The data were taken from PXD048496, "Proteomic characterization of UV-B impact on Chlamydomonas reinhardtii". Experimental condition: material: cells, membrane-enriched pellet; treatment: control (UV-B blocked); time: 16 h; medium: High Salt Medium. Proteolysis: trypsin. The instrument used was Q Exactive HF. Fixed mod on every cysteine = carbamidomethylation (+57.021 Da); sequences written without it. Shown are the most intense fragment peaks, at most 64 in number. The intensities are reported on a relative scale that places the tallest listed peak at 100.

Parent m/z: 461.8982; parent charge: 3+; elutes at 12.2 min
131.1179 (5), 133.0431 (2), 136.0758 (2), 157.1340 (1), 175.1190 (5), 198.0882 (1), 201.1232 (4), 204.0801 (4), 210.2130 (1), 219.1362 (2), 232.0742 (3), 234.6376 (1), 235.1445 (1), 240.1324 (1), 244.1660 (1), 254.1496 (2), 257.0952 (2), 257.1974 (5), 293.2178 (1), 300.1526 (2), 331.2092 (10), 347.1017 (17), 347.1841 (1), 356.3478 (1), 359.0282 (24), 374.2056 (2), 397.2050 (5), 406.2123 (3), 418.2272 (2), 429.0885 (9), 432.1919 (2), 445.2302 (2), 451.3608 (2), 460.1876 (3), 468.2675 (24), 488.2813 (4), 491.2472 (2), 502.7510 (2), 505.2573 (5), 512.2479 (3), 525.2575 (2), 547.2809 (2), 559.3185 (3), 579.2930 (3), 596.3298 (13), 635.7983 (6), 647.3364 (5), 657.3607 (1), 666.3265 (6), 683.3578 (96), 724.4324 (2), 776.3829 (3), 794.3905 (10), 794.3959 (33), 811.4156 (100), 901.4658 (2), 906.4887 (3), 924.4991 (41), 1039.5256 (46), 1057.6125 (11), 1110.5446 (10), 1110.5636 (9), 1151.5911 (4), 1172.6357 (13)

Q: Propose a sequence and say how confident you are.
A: LCADIQSQHGVR (very high)

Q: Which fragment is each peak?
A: 133.04 -> Imm-C(cam), 175.12 -> y1, 204.08 -> internal CA-CO, 232.07 -> internal CA, 234.64 -> y4++, 300.15 -> internal ADI, 331.21 -> y3, 347.10 -> internal CAD, 397.21 -> y7-H2O++, 406.21 -> y7++, 432.19 -> a4, 460.19 -> b4, 468.27 -> y4, 596.33 -> y5, 635.80 -> y11++, 666.33 -> y6-NH3, 683.36 -> y6, 794.39 -> y7-NH3, 811.42 -> y7, 906.49 -> y8-H2O, 924.50 -> y8, 1039.53 -> y9, 1110.56 -> y10

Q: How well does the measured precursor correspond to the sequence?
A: Error in ppm: +0.2 (calculated m/z 461.8981).

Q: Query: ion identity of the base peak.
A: Ion: y7. m/z: 811.4156. Corresponds to the last 7 residues (QSQHGVR), charge 1+.

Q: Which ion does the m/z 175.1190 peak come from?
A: mz=175.1190; ion=y1; description=the last residue (R), charge 1+

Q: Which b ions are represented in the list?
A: b4.